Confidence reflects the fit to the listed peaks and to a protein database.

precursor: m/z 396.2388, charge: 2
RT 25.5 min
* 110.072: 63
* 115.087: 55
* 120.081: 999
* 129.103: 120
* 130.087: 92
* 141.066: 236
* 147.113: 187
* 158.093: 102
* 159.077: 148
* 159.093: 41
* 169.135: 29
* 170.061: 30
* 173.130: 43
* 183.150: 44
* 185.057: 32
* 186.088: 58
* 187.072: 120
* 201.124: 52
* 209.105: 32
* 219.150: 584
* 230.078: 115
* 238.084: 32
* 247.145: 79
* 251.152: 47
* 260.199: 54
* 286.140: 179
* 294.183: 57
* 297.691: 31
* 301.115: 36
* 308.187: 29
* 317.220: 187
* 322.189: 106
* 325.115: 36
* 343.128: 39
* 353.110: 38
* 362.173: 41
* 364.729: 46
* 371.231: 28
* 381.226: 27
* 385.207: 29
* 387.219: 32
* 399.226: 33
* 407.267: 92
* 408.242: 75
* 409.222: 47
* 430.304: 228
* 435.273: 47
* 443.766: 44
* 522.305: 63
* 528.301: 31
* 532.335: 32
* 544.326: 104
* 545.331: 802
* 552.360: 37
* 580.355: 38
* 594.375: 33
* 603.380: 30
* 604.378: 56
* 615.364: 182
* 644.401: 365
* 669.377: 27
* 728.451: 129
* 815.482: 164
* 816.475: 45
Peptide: FVDIGLK (99%)
Error: +5.2 ppm; Intensity explained: 57%; Cleavages seen: 6 of 6; Source protein: CTP synthase (pyrG, Q6LYU4); Protein's organism: Methanococcus maripaludis; Precursor neutral mass: 790.463 Da; Residues whose order the peaks leave open: none
Fragment annotation: 120.081 [F immonium]; 129.103 [y1-18]; 130.087 [y1-17]; 147.113 [y1]; 219.150 [a2]; 247.145 [b2]; 260.199 [y2]; 286.140 [internal-DIG]; 317.220 [y3]; 362.173 [b3]; 385.207 [internal-VDIG]; 399.226 [internal-DIGL]; 430.304 [y4]; 528.301 [y5-17]; 545.331 [y5]; 644.401 [y6]
Another precursor seems to contribute: ADNASLAHLFK/3 at m/z 396.21, with 187.072 [b2]; 294.183 [y2]; 301.115 [b3]; 407.267 [y3]; 544.326 [y4]; 615.364 [y5]; 728.451 [y6]; 815.482 [y7]

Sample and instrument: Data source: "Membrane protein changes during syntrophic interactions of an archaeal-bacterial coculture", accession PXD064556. Species in the dataset: Nitratidesulfovibrio vulgaris str. Hildenborough and Methanococcus maripaludis S2. Sample conditions: material: whole cells; medium: CCMA medium, anaerobic, 37 °C; time: stationary phase. The peptides come from proteins digested with trypsin. Recorded with HCD fragmentation (instrument: Orbitrap Exploris 480).